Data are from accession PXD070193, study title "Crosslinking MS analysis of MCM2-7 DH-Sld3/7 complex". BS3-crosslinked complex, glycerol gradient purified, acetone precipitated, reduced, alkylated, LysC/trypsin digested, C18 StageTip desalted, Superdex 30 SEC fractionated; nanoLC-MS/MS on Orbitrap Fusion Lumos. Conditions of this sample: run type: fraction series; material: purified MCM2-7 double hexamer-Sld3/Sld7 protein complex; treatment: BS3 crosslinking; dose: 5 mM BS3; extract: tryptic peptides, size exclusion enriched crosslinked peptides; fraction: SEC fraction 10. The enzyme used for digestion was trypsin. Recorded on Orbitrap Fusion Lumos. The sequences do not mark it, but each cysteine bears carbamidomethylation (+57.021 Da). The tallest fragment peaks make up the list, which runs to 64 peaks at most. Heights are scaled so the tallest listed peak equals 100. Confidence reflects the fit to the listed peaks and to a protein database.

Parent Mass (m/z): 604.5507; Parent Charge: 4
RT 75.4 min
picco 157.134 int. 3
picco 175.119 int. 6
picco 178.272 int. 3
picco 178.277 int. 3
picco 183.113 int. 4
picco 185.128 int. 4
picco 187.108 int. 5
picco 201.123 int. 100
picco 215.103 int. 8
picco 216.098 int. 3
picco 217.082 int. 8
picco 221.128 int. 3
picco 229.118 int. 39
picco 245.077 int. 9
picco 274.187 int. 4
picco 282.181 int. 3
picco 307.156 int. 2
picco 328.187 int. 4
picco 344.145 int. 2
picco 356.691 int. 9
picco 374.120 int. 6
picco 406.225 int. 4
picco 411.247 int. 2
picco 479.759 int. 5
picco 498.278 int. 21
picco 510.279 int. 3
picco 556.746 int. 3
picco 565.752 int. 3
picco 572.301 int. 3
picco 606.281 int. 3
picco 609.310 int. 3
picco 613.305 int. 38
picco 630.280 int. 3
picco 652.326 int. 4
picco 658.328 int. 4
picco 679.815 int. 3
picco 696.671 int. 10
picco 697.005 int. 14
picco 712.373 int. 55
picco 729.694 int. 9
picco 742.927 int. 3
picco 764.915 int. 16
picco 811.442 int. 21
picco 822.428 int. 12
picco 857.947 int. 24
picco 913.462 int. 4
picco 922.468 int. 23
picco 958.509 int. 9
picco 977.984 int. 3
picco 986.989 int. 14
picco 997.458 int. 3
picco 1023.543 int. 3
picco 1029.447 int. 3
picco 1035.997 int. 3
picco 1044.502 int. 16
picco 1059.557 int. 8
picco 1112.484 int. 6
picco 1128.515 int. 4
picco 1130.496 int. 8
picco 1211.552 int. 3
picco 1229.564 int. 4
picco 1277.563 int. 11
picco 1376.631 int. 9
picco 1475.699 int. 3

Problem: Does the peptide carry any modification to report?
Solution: No modifications to list.

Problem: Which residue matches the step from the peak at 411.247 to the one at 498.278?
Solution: Spacing 87.031 -> serine (S), residue mass 87.032.

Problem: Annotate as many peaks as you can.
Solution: 201.123 = a(2), 712.373 = y(6), 229.118 = b(2), 613.305 = y(5), 857.947 = y(15)++, 922.468 = y(16)++, 811.442 = y(7), 498.278 = y(4), 1044.502 = y(18)++, 764.915 = y(13)++, 697.005 = y(18)+++ iso1, 986.989 = y(17)++, 822.428 = y(14)++, 696.671 = y(18)+++, 958.509 = y(8), 356.691 = y(6)++, 729.694 = y(19)+++, 245.077 = DE internal, 217.082 = DE-CO internal, 215.103 = VD internal, 1059.557 = y(9), 175.119 = y(1), 374.120 = DEE internal, 187.108 = VD-CO internal, 479.759 = y(8)++, 328.187 = b(3), 913.462 = y(16)-H2O++, 406.225 = y(7)++, 658.328 = y(17)+++, 274.187 = y(2), 185.128 = LA internal, 572.301 = y(15)+++, 510.279 = y(13)+++, 157.134 = LA-CO internal, 977.984 = y(17)-H2O++, 1035.997 = y(18)-NH3++, 411.247 = y(3), 307.156 = y(5)++, 344.145 = VDE internal

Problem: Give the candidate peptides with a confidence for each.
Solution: DLVDEEADERLATFVVDSHVR (0.99)

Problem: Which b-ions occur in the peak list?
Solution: b2 and b3.

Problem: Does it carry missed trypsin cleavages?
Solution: After R10; 1 in total.

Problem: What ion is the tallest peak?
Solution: At m/z 201.123 the ion is a(2), which denotes the first 2 residues (DL), charge 1+, minus CO.

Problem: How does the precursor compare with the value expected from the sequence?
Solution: Calculated m/z: 604.5501; error: +1.0 ppm.